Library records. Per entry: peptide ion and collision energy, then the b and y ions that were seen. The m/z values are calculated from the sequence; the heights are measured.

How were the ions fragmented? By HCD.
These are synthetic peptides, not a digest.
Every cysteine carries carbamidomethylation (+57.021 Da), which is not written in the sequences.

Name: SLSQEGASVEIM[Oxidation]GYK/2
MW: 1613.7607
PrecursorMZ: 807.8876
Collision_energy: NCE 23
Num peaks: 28
147.1128 12 y1
201.1234 24 b2
288.1554 10 b3
310.1761 2 y2
367.1976 22 y3
416.2140 15 b4
514.2330 24 y4
545.2566 44 b5
602.2780 7 b6
627.3171 20 y5
664.3135 27 y12²⁺
673.3151 20 b7
707.8296 88 y13²⁺
756.3597 51 y6
760.3472 10 b8
764.3716 2 y14²⁺
855.4280 32 y7
859.4156 7 b9
942.4601 80 y8
988.4582 7 b10
1013.4972 24 y9
1070.5187 100 y10
1101.5422 5 b11
1199.5613 51 y11
1248.5776 5 b12
1327.6199 5 y12
1414.6519 10 y13
1468.6625 2 b14

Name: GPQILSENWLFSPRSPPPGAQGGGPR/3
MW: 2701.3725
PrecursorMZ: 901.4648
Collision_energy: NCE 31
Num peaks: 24
155.0815 10 b2
175.1190 4 y1
283.1401 43 b3
396.2242 28 b4
447.2330 1 y10²⁺
495.7594 3 y11²⁺
509.3082 8 b5
596.3402 1 b6
665.8524 18 y14²⁺
709.3684 23 y15²⁺
782.9026 18 y16²⁺
796.4060 4 y9
839.4446 18 y17²⁺
893.4588 5 y10
932.4843 15 y18²⁺
989.5057 29 y19²⁺
990.5115 33 y11
1054.0270 24 y20²⁺
1077.5436 6 y12
1097.5431 100 y21²⁺
1138.5891 1 b10
1154.0851 89 y22²⁺
1210.6271 35 y23²⁺
1274.6564 9 y24²⁺

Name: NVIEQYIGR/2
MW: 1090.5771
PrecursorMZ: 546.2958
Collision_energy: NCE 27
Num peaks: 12
214.1186 43 b2
232.1404 7 y2
327.2027 11 b3
345.2245 4 y3
439.7402 5 y7²⁺
456.2453 2 b4
508.2878 10 y4
636.3464 21 y5
747.3672 4 b6
765.3890 58 y6
860.4512 1 b7
878.4730 100 y7

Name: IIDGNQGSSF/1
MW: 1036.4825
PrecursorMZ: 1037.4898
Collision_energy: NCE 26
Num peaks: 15
166.0863 1 y1
227.1754 7 b2
253.1183 2 y2
342.2024 8 b3
399.2238 4 b4
513.2667 32 b5
525.2303 57 y5
639.2733 21 y6
641.3253 100 b6
696.2947 28 y7
698.3468 40 b7
785.3788 31 b8
811.3217 56 y8
872.4108 25 b9
924.4058 10 y9

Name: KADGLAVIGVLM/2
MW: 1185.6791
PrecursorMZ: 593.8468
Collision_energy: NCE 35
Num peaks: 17
150.0583 55 y1
200.1394 2 b2
263.1424 83 y2
315.1663 3 b3
328.1923 4 b7²⁺
372.1878 1 b4
384.7343 10 b8²⁺
413.2451 19 b9²⁺
462.7793 2 b10²⁺
485.2718 11 b5
532.3163 3 y5
556.3090 17 b6
655.3774 56 b7
768.4614 23 b8
825.4828 100 b9
924.5513 93 b10
1037.6354 10 b11

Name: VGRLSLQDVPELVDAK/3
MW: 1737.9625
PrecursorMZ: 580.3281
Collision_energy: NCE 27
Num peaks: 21
147.1128 1 y1
218.1499 14 y2
313.1983 1 b3
333.1768 5 y3
377.7321 8 b7²⁺
386.2160 73 y7²⁺
432.2453 4 y4
435.2456 77 b8²⁺
435.7502 29 y8²⁺
484.7798 9 b9²⁺
513.3143 3 b5
545.3293 7 y5
626.3984 9 b6
674.3719 6 y6
754.4570 6 b7
771.4247 100 y7
820.4543 1 y15²⁺
869.4839 48 b8
870.4931 19 y8
968.5524 20 b9
985.5201 6 y9